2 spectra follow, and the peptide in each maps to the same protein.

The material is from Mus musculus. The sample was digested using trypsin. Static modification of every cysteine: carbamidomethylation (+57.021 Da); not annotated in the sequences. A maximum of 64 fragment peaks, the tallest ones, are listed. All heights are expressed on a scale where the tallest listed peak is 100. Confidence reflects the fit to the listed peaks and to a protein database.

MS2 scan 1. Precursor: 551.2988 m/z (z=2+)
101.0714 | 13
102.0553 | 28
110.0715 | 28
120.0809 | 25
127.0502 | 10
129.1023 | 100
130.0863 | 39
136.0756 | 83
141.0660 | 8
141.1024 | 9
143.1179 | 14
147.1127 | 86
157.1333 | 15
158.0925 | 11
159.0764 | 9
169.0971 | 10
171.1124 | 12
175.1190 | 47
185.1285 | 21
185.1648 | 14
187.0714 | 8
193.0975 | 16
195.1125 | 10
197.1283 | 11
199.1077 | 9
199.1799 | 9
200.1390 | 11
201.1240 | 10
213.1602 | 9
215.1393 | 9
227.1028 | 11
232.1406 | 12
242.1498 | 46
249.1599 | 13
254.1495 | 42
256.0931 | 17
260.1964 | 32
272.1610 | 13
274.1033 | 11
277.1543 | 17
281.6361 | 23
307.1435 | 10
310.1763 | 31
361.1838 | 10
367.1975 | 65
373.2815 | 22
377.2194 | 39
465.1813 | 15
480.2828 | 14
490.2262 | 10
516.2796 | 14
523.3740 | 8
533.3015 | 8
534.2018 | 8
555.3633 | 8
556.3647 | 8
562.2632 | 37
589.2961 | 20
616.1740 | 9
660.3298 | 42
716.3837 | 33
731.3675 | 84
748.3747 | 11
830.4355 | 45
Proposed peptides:
* ASIVAAVEEGR, 0.99
Assignments: E immonium = 102.0553 | b2-H2O = 141.0660 | y1-NH3 = 158.0925 | b2 = 159.0764 | y1 = 175.1190 | y2 = 232.1406 | internal VAA = 242.1498 | b3-H2O = 254.1495 | b3 = 272.1610 | y3 = 361.1838 | y4 = 490.2262 | y5 = 589.2961 | y6 = 660.3298 | y7 = 731.3675 | y8 = 830.4355

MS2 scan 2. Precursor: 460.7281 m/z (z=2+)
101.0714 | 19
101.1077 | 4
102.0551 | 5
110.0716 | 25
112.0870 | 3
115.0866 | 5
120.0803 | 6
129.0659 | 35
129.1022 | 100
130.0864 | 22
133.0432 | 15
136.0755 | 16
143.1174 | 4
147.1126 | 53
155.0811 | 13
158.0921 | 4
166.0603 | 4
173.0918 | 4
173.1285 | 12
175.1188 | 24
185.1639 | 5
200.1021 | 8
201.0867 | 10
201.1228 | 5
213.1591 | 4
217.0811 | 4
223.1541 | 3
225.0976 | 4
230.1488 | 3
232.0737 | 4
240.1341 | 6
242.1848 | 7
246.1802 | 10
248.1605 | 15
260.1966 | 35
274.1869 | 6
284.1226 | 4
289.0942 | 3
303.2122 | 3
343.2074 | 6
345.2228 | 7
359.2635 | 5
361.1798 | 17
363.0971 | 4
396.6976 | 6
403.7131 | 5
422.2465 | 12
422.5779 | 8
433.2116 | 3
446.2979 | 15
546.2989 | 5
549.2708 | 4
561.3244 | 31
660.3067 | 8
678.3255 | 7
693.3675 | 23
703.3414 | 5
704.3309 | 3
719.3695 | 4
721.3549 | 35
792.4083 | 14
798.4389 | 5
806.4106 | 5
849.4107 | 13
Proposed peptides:
* AGACN[Deamidated]SVIK, 0.99
Assignments: a2 = 101.0714 | K immonium = 101.1077 | b2 = 129.0659 | y1-H2O = 129.1022 | y1-NH3 = 130.0864 | C(cam) immonium = 133.0432 | y1 = 147.1126 | b3 = 200.1021 | y2-H2O = 242.1848 | y2 = 260.1966 | internal GAC = 289.0942 | y3 = 359.2635 | y6++ = 361.1798 | internal CN[Deamidated]S = 363.0971 | y7++ = 396.6976 | y4 = 446.2979 | y5 = 561.3244 | y6-H2O = 703.3414 | y6-NH3 = 704.3309 | y6 = 721.3549 | y8 = 849.4107

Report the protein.
Sarcoplasmic/endoplasmic reticulum calcium ATPase 3 (Atp2a3, Q64518).

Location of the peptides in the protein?
AGACNSVIK (468-476), ASIVAAVEEGR (741-751).

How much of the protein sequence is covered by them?
The peptides include 20 of the 999 residues of the protein (2%).